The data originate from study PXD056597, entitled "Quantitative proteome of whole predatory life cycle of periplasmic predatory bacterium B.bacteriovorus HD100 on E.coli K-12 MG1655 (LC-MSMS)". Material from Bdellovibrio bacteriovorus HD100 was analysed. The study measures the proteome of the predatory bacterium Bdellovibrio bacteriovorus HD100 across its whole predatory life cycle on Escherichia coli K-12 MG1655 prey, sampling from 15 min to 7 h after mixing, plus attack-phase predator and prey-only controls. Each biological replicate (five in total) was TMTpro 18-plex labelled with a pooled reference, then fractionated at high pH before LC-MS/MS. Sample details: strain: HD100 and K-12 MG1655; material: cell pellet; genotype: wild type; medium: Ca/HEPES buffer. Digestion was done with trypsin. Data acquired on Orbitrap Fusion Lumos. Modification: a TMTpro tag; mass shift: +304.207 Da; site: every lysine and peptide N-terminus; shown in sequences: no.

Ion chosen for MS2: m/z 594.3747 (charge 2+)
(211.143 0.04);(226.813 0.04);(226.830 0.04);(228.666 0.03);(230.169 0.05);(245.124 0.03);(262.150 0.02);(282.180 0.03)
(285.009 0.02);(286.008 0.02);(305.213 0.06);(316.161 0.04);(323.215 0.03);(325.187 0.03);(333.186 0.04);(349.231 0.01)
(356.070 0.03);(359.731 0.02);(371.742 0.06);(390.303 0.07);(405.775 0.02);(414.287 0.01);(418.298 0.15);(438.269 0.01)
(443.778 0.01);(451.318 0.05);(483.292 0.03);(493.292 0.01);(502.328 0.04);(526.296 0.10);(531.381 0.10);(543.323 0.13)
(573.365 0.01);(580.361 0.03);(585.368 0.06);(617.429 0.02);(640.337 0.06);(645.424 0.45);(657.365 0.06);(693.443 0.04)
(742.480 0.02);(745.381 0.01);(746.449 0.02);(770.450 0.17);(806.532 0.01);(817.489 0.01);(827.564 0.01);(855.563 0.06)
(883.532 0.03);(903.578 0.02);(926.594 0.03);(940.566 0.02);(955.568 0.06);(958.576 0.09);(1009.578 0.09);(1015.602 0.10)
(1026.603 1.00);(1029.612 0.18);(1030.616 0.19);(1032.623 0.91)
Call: ILNPLASR
Reliability: secure, 99%
Mods: only the fixed ones
Calculated mass: 1186.7358 Da
Matched intensity: 34%
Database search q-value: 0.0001
Source protein: Uncharacterized protein (Bd3355, Q6MI24)
Location: 293-300
Measured neutral mass: 1186.735 Da
Stretches of unproven order: S7-R8
Matched peaks: y2-NH3 at 245.124 | y2 at 262.150 | int PLA at 282.180 | whole tag at 305.213 | y3-NH3 at 316.161 | int LNP at 325.187 | y3 at 333.186 | a1 at 390.303 | b1 at 418.298 | int LNPL at 438.269 | y5-NH3 at 526.296 | b2 at 531.381 | y5 at 543.323 | prec-H2O++ at 585.368 | a3 at 617.429 | y6-NH3 at 640.337 | b3 at 645.424 | y6 at 657.365 | b4 at 742.480 | y7 at 770.450 | a5 at 827.564 | b5 at 855.563 | b6 at 926.594